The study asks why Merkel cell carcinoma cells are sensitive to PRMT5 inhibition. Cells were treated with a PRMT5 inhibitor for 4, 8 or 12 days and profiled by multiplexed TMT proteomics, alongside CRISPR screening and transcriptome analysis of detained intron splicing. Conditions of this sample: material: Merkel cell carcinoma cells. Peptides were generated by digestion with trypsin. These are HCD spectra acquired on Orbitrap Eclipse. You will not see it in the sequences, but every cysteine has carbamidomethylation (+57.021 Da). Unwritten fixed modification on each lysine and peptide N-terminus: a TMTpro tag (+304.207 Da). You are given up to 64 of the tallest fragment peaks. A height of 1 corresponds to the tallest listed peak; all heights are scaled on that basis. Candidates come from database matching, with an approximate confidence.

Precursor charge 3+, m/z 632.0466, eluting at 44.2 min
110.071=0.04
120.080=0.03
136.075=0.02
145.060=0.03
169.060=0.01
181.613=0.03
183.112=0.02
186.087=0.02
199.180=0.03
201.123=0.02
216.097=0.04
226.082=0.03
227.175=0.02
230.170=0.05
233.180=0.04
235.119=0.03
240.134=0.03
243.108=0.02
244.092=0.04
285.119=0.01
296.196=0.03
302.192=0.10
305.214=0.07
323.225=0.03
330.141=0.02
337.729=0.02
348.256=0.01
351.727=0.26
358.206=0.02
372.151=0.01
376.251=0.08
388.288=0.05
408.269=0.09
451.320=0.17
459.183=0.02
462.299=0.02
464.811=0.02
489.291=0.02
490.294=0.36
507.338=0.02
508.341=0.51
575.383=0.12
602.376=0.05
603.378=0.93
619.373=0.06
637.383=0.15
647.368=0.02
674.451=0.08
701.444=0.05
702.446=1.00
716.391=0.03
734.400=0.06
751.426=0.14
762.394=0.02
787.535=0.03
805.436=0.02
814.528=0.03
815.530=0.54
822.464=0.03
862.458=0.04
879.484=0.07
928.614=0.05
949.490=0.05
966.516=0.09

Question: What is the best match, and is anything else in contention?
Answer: ANLVLLSGANEGK
Reliability: 0.99

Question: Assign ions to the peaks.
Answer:
145.060,internal SG
183.112,internal LS-H2O
186.087,internal AN
199.180,internal LL-CO
201.123,internal LS
216.097,internal SGA
226.082,internal NE-H2O
227.175,internal LL
243.108,internal GAN
244.092,internal NE
305.214,cleaved tag
330.141,internal SGAN
348.256,a(1)
372.151,internal GANE
376.251,b(1)
451.320,y(1)
462.299,a(2)
490.294,b(2)
508.341,y(2)
575.383,a(3)
603.378,b(3)
619.373,y(3)-H2O
637.383,y(3)
674.451,a(4)
702.446,b(4)
734.400,y(4)-NH3
751.426,y(4)
787.535,a(5)
805.436,y(5)-NH3
815.530,b(5)
822.464,y(5)
862.458,y(6)-NH3
879.484,y(6)
928.614,b(6)
949.490,y(7)-NH3
966.516,y(7)

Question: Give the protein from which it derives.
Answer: Nardilysin (NRDC, O43847), residues 607 to 619.